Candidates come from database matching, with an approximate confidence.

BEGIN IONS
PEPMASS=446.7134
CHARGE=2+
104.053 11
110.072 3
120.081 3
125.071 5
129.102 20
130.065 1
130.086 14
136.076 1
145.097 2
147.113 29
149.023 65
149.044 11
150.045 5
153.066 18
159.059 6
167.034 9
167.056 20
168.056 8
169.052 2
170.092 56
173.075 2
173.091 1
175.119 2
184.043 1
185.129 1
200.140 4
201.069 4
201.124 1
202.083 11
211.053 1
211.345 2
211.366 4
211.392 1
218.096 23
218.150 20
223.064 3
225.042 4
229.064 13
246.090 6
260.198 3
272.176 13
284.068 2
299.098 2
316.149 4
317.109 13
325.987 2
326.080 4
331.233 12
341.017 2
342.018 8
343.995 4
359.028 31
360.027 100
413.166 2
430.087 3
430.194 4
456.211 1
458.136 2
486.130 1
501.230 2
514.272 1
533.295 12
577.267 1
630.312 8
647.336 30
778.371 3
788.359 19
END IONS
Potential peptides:
* NMNSDLAK (99%)
Elemental formula: C35H61N11O14S
Calculated monoisotopic mass: 891.4120 Da
Matched intensity: 34%
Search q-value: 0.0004
From protein: Phage shock protein A homolog (ydjF, P54617)
Protein positions: 35-42
Organism: Bacillus subtilis
Stretches of unproven order: S4-D5
Assigned peaks: imm. M 104.053, y1-H2O 129.102, y1-NH3 130.086, y1 147.113, y2-H2O 200.140, y2-NH3 201.124, a2 218.096, y2 218.150, b2-NH3 229.064, b2 246.090, NSD-H2O internal 299.098, SDL internal 316.149, NSD internal 317.109, y3 331.233, NSDL internal 430.194, y5 533.295, y6-NH3 630.312, y6 647.336, y7 778.371

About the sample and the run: The material is from Bacillus subtilis subsp. subtilis str. 168. B. subtilis 168 cells crosslinked in cell with DSSO or untreated, lysed, native size-exclusion co-fractionation, trypsin digestion, C18 cleanup; label-free LC-MS/MS on Q Exactive HF with Ultimate 3000, 90 min gradient; MaxQuant peak lists. Sample details: strain: 168. Digestion was done with trypsin.